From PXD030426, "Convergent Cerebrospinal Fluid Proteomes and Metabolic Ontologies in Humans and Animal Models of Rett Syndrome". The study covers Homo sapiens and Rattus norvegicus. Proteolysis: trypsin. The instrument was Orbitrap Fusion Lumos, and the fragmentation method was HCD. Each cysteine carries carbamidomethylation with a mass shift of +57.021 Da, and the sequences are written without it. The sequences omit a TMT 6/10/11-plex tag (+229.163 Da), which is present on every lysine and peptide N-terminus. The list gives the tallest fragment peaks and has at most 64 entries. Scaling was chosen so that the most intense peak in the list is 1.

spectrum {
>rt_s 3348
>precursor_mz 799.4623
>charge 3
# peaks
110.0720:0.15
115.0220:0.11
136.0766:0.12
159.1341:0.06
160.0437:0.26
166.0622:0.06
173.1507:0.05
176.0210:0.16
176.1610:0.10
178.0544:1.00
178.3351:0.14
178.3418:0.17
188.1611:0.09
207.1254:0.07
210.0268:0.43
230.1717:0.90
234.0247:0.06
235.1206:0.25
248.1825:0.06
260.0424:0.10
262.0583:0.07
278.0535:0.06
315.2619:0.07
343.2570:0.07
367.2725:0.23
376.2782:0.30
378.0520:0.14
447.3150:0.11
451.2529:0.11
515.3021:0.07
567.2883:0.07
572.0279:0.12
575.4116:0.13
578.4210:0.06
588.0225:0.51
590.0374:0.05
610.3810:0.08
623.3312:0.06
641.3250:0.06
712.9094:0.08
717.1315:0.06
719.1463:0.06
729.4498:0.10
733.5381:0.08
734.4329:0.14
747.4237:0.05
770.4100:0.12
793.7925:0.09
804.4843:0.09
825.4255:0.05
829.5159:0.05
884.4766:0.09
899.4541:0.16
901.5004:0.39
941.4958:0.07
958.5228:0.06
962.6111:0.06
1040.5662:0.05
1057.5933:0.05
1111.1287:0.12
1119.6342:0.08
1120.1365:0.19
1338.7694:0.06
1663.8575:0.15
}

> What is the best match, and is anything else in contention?
LRTEGDGVYTLNDKK
Estimated probability: 99%

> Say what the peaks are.
| m/z | ion |
|---|---|
| 136.0766 | imm Y |
| 230.1717 | intact tag |
| 315.2619 | a(1) |
| 343.2570 | b(1) |
| 367.2725 | y(2)(2+) |
| 376.2782 | y(1) |
| 451.2529 | b(6)(2+) |
| 729.4498 | b(4) |
| 733.5381 | y(2) |
| 793.7925 | precursor-17(3+) |
| 884.4766 | b(6)-17 |
| 901.5004 | b(6) |
| 941.4958 | b(7)-17 |
| 958.5228 | b(7) |
| 962.6111 | y(4) |
| 1040.5662 | b(8)-17 |
| 1057.5933 | b(8) |
| 1663.8575 | b(13) |